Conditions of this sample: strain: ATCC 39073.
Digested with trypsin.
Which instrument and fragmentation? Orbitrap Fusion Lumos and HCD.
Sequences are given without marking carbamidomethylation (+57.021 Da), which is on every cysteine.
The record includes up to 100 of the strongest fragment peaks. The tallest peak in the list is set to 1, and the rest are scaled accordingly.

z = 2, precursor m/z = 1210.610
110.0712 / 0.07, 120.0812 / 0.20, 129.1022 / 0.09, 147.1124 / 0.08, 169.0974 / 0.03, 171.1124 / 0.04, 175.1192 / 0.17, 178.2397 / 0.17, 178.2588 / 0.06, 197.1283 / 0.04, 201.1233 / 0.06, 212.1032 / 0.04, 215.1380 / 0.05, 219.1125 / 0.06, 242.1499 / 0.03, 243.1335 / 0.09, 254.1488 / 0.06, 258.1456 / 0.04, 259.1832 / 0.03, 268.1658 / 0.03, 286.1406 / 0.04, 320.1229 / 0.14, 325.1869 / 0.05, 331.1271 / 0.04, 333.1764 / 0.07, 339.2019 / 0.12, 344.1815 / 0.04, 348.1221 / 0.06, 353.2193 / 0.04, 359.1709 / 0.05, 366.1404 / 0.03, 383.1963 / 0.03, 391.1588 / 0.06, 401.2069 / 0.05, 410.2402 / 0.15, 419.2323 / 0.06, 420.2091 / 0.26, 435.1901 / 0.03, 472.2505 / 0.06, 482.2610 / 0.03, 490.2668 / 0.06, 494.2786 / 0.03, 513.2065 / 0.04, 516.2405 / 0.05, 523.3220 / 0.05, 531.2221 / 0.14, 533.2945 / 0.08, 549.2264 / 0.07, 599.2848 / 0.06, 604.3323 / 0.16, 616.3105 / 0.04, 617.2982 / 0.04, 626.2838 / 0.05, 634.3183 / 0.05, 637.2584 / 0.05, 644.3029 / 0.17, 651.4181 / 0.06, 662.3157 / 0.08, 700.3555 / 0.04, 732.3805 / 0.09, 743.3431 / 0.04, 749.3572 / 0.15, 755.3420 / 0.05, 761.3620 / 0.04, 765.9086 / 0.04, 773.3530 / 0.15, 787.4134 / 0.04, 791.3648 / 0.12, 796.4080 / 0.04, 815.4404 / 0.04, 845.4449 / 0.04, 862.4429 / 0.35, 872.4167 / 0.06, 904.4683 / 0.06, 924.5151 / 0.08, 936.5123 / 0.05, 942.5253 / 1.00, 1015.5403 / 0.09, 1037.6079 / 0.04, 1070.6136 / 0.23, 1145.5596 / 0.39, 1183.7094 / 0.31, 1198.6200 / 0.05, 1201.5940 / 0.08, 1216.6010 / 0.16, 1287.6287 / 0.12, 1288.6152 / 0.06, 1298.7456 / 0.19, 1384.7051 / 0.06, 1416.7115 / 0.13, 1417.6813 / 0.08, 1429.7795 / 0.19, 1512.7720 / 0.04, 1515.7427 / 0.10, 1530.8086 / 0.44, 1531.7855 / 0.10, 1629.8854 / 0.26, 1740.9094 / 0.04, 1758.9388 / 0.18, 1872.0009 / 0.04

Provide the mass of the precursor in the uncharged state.
It comes to 2419.205 Da, via (m/z − 1.00728) × 2.

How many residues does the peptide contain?
The peptide has 23 residues.

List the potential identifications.
GDFAGTLEVTMDLKPLQAISGEK - 90%

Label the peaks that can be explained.
y1 147.11; y3 333.18; y4 420.21; y5 533.29; y6 604.33; y7 732.38; y9 942.53; y10 1070.61; y11 1183.71; y12 1298.75; y13 1429.78; y14 1530.81; y14 2+ 765.91; y15 1629.89; y15 2+ 815.44; y16 1758.94; y17 1872.00; y17 2+ 936.51; y19 2+ 1015.54; b3 320.12; b4 391.16; b6 549.23; b7 662.32; b8 791.36; y1-H2O 129.10; y2-H2O 258.15; y9-H2O 924.52; y16-H2O 1740.91; b6-H2O 531.22; b7-H2O 644.30; b8-H2O 773.35; b9-H2O 872.42; a7 634.32; p-H2O 2+ 1201.59; int(TL-H2O) 197.13; int(VT) 201.12; int(TL) 215.14; int(FA) 219.11; int(LQ) 242.15; int(LE) 243.13; int(PLQ) 339.20; int(TLE) 344.18; int(TMD) 348.12; int(PLQA) 410.24; int(PLQAI) 523.32; immonium F 120.08

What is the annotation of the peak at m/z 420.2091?
The ion y4 gives the peak at m/z 420.2091; it corresponds to the last 4 residues (SGEK), charge 1+.

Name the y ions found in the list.
y1, y3, y4, y5, y6, y7, y9, y10, y11, y12, y13, y14, y15, y16, y17 and y19.

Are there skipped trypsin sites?
Zero missed sites.

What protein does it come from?
Hemerythrin HHE cation binding domain protein (Moth_1931, Q2RH59), residues 381 to 403 (not unique: other genes encoding it, 3).